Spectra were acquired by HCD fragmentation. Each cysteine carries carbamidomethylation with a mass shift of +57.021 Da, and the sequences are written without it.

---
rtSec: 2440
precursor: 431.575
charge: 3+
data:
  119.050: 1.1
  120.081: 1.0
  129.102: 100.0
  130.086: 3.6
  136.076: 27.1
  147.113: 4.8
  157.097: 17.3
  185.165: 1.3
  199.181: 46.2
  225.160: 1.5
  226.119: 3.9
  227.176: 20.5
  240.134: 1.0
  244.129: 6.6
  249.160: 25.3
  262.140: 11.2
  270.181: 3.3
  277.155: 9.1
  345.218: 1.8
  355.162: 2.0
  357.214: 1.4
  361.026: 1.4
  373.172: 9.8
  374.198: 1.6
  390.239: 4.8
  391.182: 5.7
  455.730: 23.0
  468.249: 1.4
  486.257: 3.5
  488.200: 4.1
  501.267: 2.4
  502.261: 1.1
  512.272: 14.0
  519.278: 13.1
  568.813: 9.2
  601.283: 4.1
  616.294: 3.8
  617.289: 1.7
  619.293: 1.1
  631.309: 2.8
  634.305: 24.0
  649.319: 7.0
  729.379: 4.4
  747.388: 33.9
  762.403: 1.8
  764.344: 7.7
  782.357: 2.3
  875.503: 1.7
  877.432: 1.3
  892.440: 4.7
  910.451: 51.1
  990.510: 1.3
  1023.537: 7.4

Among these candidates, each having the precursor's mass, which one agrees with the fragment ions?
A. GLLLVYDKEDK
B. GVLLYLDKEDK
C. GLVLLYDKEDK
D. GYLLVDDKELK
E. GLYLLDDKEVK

Choose B, GVLLYLDKEDK.

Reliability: confident
Identified fragments: a2 129.102, y1-NH3 130.086, imm Y 136.076, y1 147.113, b2 157.097, internal LL-CO 199.181, internal LL 227.176, y2-H2O 244.129, internal LY-CO 249.160, y2 262.140, b3 270.181, internal LY 277.155, internal LDK 357.214, y3-H2O 373.172, y6^2 374.198, internal LLY 390.239, y3 391.182, y7^2 455.730, internal LDKE 486.257, internal DKED 488.200, y4-H2O 501.267, y8^2 512.272, y4 519.278, y9^2 568.813, y5-H2O 616.294, y5 634.305, y6-H2O 729.379, y6 747.388, y7-H2O 892.440, y7 910.451, y8 1023.537